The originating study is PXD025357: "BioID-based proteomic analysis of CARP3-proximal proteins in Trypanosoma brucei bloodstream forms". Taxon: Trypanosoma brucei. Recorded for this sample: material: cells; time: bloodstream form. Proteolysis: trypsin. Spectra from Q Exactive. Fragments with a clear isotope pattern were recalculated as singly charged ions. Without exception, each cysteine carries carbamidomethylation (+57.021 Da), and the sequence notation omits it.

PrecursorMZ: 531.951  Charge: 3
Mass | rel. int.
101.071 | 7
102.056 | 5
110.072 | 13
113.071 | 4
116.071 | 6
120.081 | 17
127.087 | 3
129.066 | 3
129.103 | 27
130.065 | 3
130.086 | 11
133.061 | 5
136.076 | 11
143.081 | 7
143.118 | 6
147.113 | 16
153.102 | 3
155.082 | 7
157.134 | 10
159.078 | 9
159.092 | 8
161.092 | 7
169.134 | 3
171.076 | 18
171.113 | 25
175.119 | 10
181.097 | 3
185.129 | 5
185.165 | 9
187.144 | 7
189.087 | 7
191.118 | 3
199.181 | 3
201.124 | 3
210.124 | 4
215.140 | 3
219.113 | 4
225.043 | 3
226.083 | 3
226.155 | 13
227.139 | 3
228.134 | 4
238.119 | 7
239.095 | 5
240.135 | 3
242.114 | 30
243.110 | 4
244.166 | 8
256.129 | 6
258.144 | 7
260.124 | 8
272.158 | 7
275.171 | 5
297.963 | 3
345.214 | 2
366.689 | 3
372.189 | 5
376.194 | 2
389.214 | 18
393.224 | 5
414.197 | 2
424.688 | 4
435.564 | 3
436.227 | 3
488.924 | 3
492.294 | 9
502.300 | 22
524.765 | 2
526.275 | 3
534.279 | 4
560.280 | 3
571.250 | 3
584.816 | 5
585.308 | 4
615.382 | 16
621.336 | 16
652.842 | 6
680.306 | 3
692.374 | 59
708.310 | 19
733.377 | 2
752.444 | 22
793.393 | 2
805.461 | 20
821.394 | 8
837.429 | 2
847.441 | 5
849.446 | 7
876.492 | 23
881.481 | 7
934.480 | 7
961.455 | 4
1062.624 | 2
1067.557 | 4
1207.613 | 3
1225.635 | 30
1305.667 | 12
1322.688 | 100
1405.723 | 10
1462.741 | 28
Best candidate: LGTPGTWEHIINQK 99%
Mods: none
Monoisotopic mass: 1592.8311 Da
Share of listed intensity explained: 54%
Cleavages seen: 12 of 13
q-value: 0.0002
Protein match: Aspartate aminotransferase (Tb10.70.3710, Q38BN3)
Species: Trypanosoma brucei
Measured neutral mass: 1592.831 Da
Peak labels: Q immonium 101.071 | E immonium 102.056 | H immonium 110.072 | internal-PG-CO 127.087 | y1-H2O 129.103 | y1-NH3 130.086 | a2 143.118 | y1 147.113 | b2-H2O 153.102 | internal-PG 155.082 | internal-GT 159.078 | W immonium 159.092 | b2 171.113 | internal-IN 228.134 | internal-GTP-H2O 238.119 | internal-NQ 243.110 | a3 244.166 | internal-GTP 256.129 | y2-NH3 258.144 | b3 272.158 | y2 275.171 | y3-NH3 372.189 | y3 389.214 | y4 502.300 | parent-NH3+++ 526.275 | y8++ 534.279 | internal-PGTWE 571.250 | y9++ 584.816 | y5 615.382 | y11-H2O++ 652.842 | internal-PGTWEH 708.310 | y6 752.444 | y7 881.481 | b9-H2O 961.455 | y8 1067.557 | y10-H2O 1207.613 | y10 1225.635 | y11-NH3 1305.667 | y11 1322.688 | y12-H2O 1405.723 | y13-H2O 1462.741